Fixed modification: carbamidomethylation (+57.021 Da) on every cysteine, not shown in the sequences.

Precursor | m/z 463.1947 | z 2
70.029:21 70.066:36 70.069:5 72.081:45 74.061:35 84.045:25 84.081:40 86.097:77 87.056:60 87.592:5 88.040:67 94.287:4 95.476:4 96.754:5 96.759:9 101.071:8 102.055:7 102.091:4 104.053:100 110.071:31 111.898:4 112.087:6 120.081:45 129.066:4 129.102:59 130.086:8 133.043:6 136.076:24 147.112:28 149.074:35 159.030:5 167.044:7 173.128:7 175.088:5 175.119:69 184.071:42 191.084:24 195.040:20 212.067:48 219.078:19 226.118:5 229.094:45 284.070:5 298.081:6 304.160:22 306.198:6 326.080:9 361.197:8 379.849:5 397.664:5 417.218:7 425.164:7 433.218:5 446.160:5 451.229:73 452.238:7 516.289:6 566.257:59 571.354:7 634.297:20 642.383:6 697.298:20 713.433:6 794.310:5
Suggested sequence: NNMDFER
Chance of being right: 99%
Calculated mass: 924.3760 Da; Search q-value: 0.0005; Observed mass: 924.375 Da; Order not fixed by the main ion series: none
Fragment matches:
mz,ion
84.05,Imm-E-H2O
87.06,a1
88.04,Imm-D
102.06,Imm-E
104.05,Imm-M
112.09,Imm-R-NH3
120.08,Imm-F
175.12,y1
212.07,b2-NH3
229.09,b2
304.16,y2
397.66,y6-NH3++
433.22,y3-H2O
451.23,y3
566.26,y4
697.30,y5
794.31,y6-NH3

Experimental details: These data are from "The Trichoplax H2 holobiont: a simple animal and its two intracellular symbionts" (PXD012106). The sample was obtained from Trichoplax sp. H2. Recorded for this sample: material: whole animals. Peptides were produced with trypsin as the protease. Recorded with HCD fragmentation (instrument: Q Exactive).